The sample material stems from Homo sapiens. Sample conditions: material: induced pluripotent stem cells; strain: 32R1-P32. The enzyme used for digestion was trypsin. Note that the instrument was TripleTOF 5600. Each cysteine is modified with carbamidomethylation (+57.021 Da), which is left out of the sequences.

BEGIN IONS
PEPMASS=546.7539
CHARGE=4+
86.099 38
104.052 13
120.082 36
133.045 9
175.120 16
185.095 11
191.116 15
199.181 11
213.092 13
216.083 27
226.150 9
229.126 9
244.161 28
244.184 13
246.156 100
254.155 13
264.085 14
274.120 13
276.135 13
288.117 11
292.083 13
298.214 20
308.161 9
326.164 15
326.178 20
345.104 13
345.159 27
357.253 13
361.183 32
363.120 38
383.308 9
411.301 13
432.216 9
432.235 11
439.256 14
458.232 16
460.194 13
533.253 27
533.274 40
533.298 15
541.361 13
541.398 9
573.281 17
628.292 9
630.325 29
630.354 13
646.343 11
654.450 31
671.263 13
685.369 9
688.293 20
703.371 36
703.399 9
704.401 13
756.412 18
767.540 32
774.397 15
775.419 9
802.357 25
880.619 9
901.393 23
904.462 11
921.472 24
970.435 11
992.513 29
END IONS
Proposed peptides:
#1 ICALDDNVCMAFAGLTADAR | almost certain
Elemental formula: C90H146N26O31S3
Theoretical neutral mass: 2182.9809 Da
Precursor mass error: +2.5 ppm
Matched intensity: 48%
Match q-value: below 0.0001
Protein: Proteasome subunit alpha type-7 (PSMA7, O14818)
Residues: 62-81
Marked peaks: imm L/I 86.10 | imm M 104.05 | imm F 120.08 | y1 175.12 | y2-NH3 229.13 | y2 246.16 | b2 274.12 | int FAG 276.14 | int TAD 288.12 | int DDN 345.10 | b3 345.16 | y3 361.18 | y4 432.22 | y5 533.27 | b5 573.28 | y6 646.34 | y7-H2O 685.37 | b6 688.29 | y7 703.37 | y8-H2O 756.41 | y8 774.40 | b8 901.39 | y9-NH3 904.46 | y9 921.47 | y10 992.51